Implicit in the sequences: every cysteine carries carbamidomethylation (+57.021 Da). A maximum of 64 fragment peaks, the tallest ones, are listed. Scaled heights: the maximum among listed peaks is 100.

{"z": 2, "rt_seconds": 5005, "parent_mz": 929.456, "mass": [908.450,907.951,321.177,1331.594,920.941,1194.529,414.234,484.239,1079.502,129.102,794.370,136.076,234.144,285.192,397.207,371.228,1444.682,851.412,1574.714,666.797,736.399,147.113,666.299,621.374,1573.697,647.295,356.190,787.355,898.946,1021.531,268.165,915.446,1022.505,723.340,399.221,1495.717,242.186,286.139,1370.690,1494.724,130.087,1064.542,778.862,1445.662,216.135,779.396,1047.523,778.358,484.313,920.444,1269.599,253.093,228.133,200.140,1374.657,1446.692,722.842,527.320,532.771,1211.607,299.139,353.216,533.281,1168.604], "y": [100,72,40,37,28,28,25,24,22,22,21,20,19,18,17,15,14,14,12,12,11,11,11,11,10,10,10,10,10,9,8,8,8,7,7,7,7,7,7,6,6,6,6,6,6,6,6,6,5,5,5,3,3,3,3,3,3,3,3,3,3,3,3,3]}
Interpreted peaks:
147.113	y1
234.144	y2
321.177	y3
484.239	y4
647.295	y5
794.370	y6
1079.502	y9
1194.529	y10
1331.594	y11
666.299	y11^2+
1444.682	y12
722.842	y12^2+
1573.697	y13
787.355	y13^2+
851.412	y14^2+
285.192	b2
414.234	b3
527.320	b4
779.396	b6
1064.542	b9
532.771	b9^2+
1211.607	b10
1374.657	b11
130.087	y1-17
216.135	y2-18
778.358	y13-18^2+
268.165	b2-17
397.207	b3-17
1047.523	b9-17
129.102	a1
920.444	p-18^2+
920.941	p-17^2+
253.093	int. HD
286.139	int. DGL
353.216	int. KEI-18
371.228	int. KEI
136.076	imm(Y)
666.797	y11^2+ isotope
778.862	y13-18^2+ isotope
Potential peptides:
* (carb)-IKEIHDGLDFYYSSK	confident
Molecular formula: C85H124N20O27
Calculated mass: 1856.8945 Da
Explained intensity: 61%
Cleavages seen: 12 of 14
Protein's organism: Homo sapiens
Measured neutral mass: 1856.897 Da
Order taken from the database: G7-D9

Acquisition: This one is from Homo sapiens. Recorded for this sample: strain: LoVo. The protease here was trypsin. Method used for fragmentation: HCD.